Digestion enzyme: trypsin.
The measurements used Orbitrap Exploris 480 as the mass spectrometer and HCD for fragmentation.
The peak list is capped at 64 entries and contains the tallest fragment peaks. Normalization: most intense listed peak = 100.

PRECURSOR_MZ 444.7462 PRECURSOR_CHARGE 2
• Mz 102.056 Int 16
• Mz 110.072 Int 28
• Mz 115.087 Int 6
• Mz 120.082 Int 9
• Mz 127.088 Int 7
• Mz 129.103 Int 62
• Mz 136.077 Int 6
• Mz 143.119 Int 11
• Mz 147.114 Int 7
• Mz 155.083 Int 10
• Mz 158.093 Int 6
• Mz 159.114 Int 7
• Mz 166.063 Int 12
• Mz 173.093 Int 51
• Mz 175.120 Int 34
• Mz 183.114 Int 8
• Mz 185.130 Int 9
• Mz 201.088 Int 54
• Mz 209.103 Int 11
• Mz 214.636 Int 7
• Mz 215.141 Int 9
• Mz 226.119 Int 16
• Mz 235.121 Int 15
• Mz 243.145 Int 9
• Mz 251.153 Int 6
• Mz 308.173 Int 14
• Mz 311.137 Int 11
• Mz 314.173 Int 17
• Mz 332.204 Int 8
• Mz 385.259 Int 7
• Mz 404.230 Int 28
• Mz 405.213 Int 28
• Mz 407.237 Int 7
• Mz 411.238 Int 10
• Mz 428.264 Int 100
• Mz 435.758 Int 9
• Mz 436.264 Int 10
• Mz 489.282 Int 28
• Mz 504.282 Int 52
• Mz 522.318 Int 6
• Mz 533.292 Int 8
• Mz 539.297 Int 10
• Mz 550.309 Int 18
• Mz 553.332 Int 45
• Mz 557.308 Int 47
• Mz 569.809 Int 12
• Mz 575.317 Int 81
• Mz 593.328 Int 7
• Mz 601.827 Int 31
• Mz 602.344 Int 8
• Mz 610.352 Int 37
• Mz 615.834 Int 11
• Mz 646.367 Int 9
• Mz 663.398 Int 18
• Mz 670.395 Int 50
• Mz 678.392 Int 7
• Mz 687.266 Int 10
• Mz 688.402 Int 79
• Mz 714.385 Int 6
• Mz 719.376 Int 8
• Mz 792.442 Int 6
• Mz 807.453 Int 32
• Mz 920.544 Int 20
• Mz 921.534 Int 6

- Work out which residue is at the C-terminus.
  It is arginine (R).

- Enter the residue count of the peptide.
  Number of residues: 8.

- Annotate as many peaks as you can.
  {"175.120": "y1+ +R", "405.213": "y3+ +TE", "504.282": "y4+ +V", "575.317": "y5+ +A", "688.402": "y6+ +L", "201.088": "b2+ +AE", "314.173": "b3+ +L", "158.093": "y1-NH3+", "557.308": "y5-H2O+", "670.395": "y6-H2O+", "173.093": "a2+", "102.056": "immonium E"}

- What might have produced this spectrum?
  AELAVTER
Assignment confidence: 99%
Probably co-isolated: INKGLHIEPGVR, 3+, precursor 444.93. Ions: y4+ 428.264, b6+ 663.398, y7+ 807.453, y8+ 920.544